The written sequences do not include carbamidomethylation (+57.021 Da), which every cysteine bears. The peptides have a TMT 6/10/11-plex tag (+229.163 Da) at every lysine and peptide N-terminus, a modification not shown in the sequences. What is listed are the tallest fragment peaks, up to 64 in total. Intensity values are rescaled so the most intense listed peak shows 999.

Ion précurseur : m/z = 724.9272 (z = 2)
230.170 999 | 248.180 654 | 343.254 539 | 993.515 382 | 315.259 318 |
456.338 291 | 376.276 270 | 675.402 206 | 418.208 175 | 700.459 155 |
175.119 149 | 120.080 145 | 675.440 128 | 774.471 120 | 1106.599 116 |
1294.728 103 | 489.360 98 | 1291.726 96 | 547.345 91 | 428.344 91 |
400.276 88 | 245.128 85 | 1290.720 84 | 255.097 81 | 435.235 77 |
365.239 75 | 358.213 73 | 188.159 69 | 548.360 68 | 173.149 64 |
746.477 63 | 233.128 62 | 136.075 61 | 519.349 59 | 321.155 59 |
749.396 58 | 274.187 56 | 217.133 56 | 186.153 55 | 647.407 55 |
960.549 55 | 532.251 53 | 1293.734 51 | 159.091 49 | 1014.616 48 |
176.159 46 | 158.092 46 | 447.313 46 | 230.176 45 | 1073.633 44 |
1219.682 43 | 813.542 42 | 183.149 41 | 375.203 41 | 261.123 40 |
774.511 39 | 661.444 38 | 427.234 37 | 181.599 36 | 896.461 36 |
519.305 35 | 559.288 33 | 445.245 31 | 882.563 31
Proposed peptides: {"LLPFLSNPYR": 0.99}
Modifications: only the fixed ones
Chemical formula: C67[13C]4H110N15[15N]O16
Intensity explained: 54%
Backbone bonds with an ion: 7 of 9
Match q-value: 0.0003
Protein: Tumor protein p53 binding protein, 2 (Tp53bp2, A0A8I6AMB5)
Location: 704-713
Protein's organism: Rattus norvegicus
Observed mass: 1447.840 Da
Residues whose order the peaks leave open: S6-N7, P8-Y9
Fragment matches: y1 = 175.12; y3 = 435.24; y6 = 749.40; y6 2+ = 375.20; y7 = 896.46; y8 = 993.52; y9 = 1106.60; b1 = 343.25; b2 = 456.34; b4 = 700.46; b5 = 813.54; b7 = 1014.62; y1-NH3 = 158.09; y2-NH3 = 321.16; y3-NH3 = 418.21; y4-NH3 = 532.25; b6-H2O = 882.56; a1 = 315.26; a2 = 428.34; int. LPF = 358.21; int. PFLS = 445.25; int. PFLSN = 559.29; immonium F = 120.08; immonium Y = 136.08; cleaved tag = 230.17
Probable second peptide in the scan: LGFQVWLK [z=2] - y1 = 376.28; b2 = 400.28; y2 = 489.36; b3 = 547.35; b4 = 675.40; y3 = 675.44; b5 = 774.47; y4 = 774.51; b6 = 960.55; b7 = 1073.63

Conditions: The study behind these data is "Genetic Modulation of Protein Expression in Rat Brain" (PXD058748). Source organism: Rattus norvegicus. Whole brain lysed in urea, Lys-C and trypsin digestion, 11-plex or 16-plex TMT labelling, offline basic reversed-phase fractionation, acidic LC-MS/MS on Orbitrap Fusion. Experimental condition: material: whole brain. Cleavage enzyme: trypsin. Spectra from Orbitrap Fusion, fragmentation method HCD.